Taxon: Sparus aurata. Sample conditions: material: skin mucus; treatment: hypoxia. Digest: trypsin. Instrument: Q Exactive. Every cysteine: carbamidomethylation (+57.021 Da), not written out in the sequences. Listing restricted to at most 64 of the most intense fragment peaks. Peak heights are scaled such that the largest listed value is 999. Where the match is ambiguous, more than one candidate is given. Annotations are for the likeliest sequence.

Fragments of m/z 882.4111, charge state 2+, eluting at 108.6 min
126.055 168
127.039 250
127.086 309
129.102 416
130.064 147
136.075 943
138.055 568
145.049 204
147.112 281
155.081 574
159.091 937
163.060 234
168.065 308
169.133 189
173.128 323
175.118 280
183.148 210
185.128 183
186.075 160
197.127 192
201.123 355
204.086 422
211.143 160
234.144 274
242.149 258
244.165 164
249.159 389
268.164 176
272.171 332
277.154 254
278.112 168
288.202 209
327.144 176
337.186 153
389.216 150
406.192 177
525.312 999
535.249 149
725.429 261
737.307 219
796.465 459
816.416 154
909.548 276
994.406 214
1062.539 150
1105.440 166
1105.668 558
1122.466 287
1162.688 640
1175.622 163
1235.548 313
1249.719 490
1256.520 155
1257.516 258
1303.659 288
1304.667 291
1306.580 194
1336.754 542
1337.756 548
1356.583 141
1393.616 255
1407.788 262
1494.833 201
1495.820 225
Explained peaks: 147.112 -> y1 +K; 234.144 -> y2 +S; 535.249 -> y4 +WD; 737.307 -> y6 +SD; 994.406 -> y8 +EQ; 1122.466 -> y9 +Q; 1235.548 -> y10 +L; 1306.580 -> y11 +A; 1393.616 -> y12 +S; 185.128 -> b2 +LA; 129.102 -> y1-18; 1105.440 -> y9-17; 159.091 -> W immonium
Likeliest peptide: LAWSALQEQSDWDSK (confidence 99%)
Precursor error: -4.9 ppm
Matched intensity: 20%
Bonds covered: 10 of 14
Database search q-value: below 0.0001
Source protein: Eukaryotic translation initiation factor 2-alpha kinase 2 (A0A671VI25)
Species: Sparus aurata
Measured neutral mass: 1762.808 Da
Order not fixed by the main ion series: L1-A2, E8-Q9, S10-D11, W12-D13